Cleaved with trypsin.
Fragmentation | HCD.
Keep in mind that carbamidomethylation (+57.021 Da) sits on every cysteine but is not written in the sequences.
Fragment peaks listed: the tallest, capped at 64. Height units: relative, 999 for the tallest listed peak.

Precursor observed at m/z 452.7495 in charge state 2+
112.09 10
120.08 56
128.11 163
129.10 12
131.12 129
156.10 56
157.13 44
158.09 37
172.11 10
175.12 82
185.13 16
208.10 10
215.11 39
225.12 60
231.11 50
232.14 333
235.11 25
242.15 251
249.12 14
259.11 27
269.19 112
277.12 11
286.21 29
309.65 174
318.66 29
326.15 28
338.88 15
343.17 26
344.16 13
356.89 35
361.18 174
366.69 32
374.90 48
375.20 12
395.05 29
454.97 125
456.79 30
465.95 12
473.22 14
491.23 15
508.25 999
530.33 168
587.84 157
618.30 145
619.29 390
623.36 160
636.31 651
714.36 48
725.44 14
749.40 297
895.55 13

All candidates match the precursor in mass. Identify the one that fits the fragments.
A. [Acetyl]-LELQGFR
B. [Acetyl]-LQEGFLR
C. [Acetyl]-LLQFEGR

C ([Acetyl]-LLQFEGR). b and y ions matched to peaks: 4 for A, 4 for B and 10 for C.

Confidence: almost certain, 99%
Assigned peaks: 112.09: imm. R-NH3; 120.08: imm. F; 128.11: a1; 156.10: b1; 158.09: y1-NH3; 175.12: y1; 215.11: y2-NH3; 232.14: y2; 242.15: int. LQ; 249.12: int. FE-CO; 259.11: int. FE-H2O; 269.19: b2; 277.12: int. FE; 309.65: y5-H2O^2+; 318.66: y5^2+; 343.17: y3-H2O; 344.16: y3-NH3; 361.18: y3; 366.69: y6-NH3^2+; 375.20: y6^2+; 491.23: y4-NH3; 508.25: y4; 618.30: y5-H2O; 619.29: y5-NH3; 636.31: y5; 749.40: y6